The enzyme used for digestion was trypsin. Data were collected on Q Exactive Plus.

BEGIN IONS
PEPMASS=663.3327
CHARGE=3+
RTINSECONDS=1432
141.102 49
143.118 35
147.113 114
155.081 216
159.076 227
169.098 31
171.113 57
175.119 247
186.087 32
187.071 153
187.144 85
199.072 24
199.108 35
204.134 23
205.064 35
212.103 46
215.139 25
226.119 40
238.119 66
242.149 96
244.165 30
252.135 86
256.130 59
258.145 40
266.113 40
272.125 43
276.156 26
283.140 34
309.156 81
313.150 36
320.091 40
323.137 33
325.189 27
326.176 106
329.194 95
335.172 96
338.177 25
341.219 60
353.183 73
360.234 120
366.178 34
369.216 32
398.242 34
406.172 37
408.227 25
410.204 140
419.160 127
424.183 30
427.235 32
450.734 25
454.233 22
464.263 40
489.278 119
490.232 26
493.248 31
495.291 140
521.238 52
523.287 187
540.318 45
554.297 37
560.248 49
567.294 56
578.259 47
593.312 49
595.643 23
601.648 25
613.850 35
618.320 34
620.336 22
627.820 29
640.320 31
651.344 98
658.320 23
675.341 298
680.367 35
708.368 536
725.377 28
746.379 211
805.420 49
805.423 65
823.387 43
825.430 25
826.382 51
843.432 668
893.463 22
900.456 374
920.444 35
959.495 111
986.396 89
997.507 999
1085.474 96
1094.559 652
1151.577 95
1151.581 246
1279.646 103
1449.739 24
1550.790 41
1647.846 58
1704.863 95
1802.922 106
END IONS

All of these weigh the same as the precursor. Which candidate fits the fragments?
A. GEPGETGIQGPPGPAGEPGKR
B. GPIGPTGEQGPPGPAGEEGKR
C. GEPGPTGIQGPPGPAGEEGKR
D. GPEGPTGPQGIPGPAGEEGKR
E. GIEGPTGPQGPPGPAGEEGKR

Candidate C.

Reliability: 0.99
Marked peaks:
  175.119 y1
  360.234 y3
  489.278 y4
  618.320 y5
  675.341 y6
  338.177 y6++
  746.379 y7
  843.432 y8
  900.456 y9
  450.734 y9++
  997.507 y10
  1094.559 y11
  1151.581 y12
  1279.646 y13
  640.320 y13++
  1449.739 y15
  725.377 y15++
  1550.790 y16
  1647.846 y17
  1704.863 y18
  187.071 b2
  658.320 y6-NH3
  567.294 y12-H2O++
  266.113 b3-H2O
  323.137 b4-H2O
  521.238 b6-H2O
  578.259 b7-H2O
  159.076 a2
  256.130 a3
  141.102 int PA-CO
  143.118 int GI-CO
  155.081 int PG
  169.098 int PA
  171.113 int GI
  186.087 int QG
  199.108 int PT
  226.119 int GPA
  242.149 int IQ
  252.135 int PGP
  283.140 int QGP
  309.156 int GPPG
  313.150 int GPTG
  353.183 int PGPT
  369.216 int PTGI
  410.204 int PGPTG
  523.287 int PGPTGI
  554.297 int PTGIQG